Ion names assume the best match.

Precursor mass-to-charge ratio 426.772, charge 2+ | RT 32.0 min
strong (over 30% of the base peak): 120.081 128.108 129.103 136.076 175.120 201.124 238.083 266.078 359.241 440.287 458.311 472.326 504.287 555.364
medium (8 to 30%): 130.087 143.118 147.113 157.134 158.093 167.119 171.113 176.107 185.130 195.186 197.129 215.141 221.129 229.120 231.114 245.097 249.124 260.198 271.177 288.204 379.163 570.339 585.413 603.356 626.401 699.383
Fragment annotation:
m/z 175.120: y1
m/z 288.204: y2
m/z 458.311: y4
m/z 555.364: y5
m/z 201.124: b2
m/z 158.093: y1-NH3
m/z 271.177: y2-NH3
Likeliest peptide: SLPPGLLR - 98%
Modified residues: none; Calculated mass: 851.5229 Da; Intensity explained: 20%; Bond coverage: 5 of 7; Source protein: cGMP-inhibited 3',5'-cyclic phosphodiesterase 3A (PDE3A, Q14432); Protein's organism: Homo sapiens

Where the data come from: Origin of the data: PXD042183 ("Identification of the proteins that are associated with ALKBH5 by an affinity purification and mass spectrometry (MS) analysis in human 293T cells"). Organism: Homo sapiens. Sample details: strain: HEK293T; material: nuclear extract; genotype: overexpression of HA-tagged ALKBH5; treatment: anti-HA affinity purification (bait HA-ALKBH5); medium: DMEM with 10% fetal bovine serum; extract: anti-HA immunoprecipitate, in-gel. Digestion protease: trypsin. How were the spectra acquired? On Q Exactive, using HCD.